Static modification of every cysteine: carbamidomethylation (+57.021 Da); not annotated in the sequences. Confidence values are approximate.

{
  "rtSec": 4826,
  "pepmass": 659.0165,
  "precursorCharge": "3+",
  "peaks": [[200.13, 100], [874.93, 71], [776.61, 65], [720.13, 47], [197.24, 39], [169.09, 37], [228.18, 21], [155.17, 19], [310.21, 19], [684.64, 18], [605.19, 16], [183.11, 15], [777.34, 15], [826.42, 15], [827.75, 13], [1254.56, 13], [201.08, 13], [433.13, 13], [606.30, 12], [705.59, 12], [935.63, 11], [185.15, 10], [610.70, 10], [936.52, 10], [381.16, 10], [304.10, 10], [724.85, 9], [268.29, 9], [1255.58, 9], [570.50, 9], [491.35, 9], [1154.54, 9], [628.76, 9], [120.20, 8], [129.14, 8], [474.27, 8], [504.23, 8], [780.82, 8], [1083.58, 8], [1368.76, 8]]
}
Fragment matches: 304.10 [y2 +ER] | 433.13 [y3 +E] | 605.19 [y5 +GD] | 935.63 [y8 +AMK] | 1254.56 [y11 +TAF] | 684.64 [y12²⁺ +I] | 720.13 [y13²⁺ +A] | 776.61 [y14²⁺ +I] | 826.42 [y15²⁺ +V] | 874.93 [y16²⁺ +P] | 228.18 [b2 +NI] | 705.59 [b14-H2O²⁺] | 200.13 [a2] | 1083.58 [a11] | 120.20 [F immonium] | 1255.58 [y11 M+1]
Likeliest peptide: NIPVIAITAFAMKGDEER 99%
Mods: none; Formula: C87H143N23O27S; Calculated mass: 1974.0244 Da; Mass error: +1.6 ppm; Matched intensity: 58%; Bond coverage: 10 of 17; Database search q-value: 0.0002; Protein: Response regulator (BK022_20790, A0A1S1P5L4); Residues: 76-93; Taxon: Methylorubrum extorquens; Measured neutral mass: 1974.028 Da; Residues whose order the peaks leave open: N1-I2, T8-F10, A11-K13, G14-D15, E17-R18

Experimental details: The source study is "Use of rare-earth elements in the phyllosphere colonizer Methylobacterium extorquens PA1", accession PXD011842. Species of origin: Methylorubrum extorquens PA1. Sample details: strain: PA1; material: bacterial cells. Enzyme: trypsin. Tandem mass spectra were obtained on Orbitrap Fusion by means of HCD fragmentation. Fragment m/z values are accurate only to about 0.5.